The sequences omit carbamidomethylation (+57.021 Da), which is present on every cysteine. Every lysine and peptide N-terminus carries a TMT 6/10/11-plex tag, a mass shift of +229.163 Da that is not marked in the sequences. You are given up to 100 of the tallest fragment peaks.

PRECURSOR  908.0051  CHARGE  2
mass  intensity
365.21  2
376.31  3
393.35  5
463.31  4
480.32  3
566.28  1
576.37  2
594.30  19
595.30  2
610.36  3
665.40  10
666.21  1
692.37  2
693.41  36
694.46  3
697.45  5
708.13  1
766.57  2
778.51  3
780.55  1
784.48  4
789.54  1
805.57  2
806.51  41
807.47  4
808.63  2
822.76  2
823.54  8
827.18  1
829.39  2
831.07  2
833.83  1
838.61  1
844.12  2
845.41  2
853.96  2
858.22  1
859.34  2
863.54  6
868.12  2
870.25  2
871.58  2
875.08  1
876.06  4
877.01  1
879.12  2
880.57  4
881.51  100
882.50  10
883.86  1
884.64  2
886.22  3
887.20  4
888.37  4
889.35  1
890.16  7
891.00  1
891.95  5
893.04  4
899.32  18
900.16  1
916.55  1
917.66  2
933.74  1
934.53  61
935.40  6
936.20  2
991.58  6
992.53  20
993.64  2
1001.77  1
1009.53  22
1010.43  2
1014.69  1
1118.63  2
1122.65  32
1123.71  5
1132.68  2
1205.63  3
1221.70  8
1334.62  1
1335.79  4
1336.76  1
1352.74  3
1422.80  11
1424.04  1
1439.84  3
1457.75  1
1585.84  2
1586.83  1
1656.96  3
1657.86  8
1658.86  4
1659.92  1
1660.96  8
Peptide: YSNVIQPSSFSK 99%
Mass error: -1.3 ppm | Intensity explained: 77% | Bond coverage: 11 of 11 | Protein match: Nucleoporin NUP42 (NUP42, O15504) | Protein positions: 54-65 | Measured neutral mass: 1813.996 Da
Ion assignments: 376.31 is y1, 393.35 is b1, 463.31 is y2, 480.32 is b2, 594.30 is b3, 595.30 is b3 isotope, 610.36 is y3, 665.40 is a4, 693.41 is b4, 694.46 is b4 isotope, 697.45 is y4, 778.51 is a5, 784.48 is y5, 806.51 is b5, 807.47 is b5 isotope, 863.54 is y6-H2O, 881.51 is y6, 882.50 is y6 isotope, 899.32 is precursor-H2O(2+), 934.53 is b6, 935.40 is b6 isotope, 991.58 is y7-H2O, 992.53 is y7-NH3, 993.64 is y7-NH3 isotope, 1009.53 is y7, 1010.43 is y7 isotope, 1122.65 is y8, 1123.71 is y8 isotope, 1205.63 is b9, 1221.70 is y9, 1352.74 is b10, 1422.80 is y11, 1439.84 is b11

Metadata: Species sampled: Homo sapiens. Recorded for this sample: fraction: 17. Enzyme used for proteolysis: trypsin. Spectra were recorded on Orbitrap Fusion Lumos using CID fragmentation. Fragments were measured at unit resolution, so match them within 0.5 m/z.